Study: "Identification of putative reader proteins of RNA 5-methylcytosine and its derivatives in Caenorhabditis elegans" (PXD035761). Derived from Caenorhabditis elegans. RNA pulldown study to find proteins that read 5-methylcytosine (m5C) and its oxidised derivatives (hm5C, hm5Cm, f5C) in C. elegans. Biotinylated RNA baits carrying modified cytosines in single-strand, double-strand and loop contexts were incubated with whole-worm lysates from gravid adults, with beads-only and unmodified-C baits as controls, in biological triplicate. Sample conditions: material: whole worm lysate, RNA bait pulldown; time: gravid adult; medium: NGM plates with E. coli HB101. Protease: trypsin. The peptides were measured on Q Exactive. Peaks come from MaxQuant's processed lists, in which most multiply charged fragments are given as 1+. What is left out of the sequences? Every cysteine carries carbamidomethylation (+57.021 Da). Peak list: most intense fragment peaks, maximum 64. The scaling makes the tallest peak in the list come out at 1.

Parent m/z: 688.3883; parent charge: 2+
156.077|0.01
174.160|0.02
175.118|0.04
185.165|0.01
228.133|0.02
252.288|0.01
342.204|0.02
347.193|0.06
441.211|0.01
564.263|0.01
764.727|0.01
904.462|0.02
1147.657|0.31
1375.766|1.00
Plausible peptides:
#1 IDLLLDRNTFR	90%
Molecular formula: C61H102N18O18
Bond coverage: 4 of 10
From protein: Propionyl-CoA carboxylase beta chain, mitochondrial (pccb-1, Q20676)
Residues: 68-78
Explained peaks: y1 at 175.118, b3 at 342.204, y5^2 at 347.193, y7-NH3 at 904.462, y9 at 1147.657, p at 1375.766